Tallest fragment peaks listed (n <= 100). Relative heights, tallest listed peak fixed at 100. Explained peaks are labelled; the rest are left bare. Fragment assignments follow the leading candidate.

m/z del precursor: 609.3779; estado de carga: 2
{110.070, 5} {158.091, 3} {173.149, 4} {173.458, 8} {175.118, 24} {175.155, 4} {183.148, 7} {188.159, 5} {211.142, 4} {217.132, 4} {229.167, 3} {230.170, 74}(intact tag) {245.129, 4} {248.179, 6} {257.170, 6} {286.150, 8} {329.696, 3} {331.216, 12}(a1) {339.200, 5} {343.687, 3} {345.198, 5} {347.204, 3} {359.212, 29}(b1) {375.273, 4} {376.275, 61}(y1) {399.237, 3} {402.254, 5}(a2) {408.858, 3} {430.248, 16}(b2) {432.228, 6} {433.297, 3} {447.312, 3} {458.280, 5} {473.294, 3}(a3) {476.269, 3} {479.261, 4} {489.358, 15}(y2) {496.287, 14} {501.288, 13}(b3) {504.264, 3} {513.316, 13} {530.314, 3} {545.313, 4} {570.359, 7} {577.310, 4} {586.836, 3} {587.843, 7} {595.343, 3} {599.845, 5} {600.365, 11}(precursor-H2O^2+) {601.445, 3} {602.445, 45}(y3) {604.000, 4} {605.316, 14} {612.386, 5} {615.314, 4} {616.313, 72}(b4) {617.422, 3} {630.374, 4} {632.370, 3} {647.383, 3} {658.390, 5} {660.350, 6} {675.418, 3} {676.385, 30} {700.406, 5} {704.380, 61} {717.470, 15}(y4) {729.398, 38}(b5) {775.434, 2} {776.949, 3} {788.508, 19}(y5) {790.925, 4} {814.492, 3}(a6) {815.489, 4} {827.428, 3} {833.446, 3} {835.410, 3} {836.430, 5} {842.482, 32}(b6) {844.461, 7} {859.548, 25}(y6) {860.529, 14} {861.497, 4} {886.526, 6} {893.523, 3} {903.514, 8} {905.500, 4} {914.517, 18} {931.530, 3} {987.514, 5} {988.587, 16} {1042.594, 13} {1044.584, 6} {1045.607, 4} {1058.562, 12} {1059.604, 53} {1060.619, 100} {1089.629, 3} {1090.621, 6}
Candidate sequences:
1. [TMT6plex]-EAADLIK[TMT6plex] - 0.99
Mods: a TMT 6/10/11-plex tag on the N-terminus and a TMT 6/10/11-plex tag on K7
Monoisotopic mass: 1216.7433 Da
Mass error: -1.7 ppm
Share of listed intensity explained: 42%
Precursor neutral mass: 1216.741 Da

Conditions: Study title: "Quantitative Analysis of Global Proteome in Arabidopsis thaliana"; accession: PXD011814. The specimen is from Arabidopsis thaliana. The sample: material: seedling. The protease used was trypsin. Spectra from Q Exactive, fragmentation method HCD.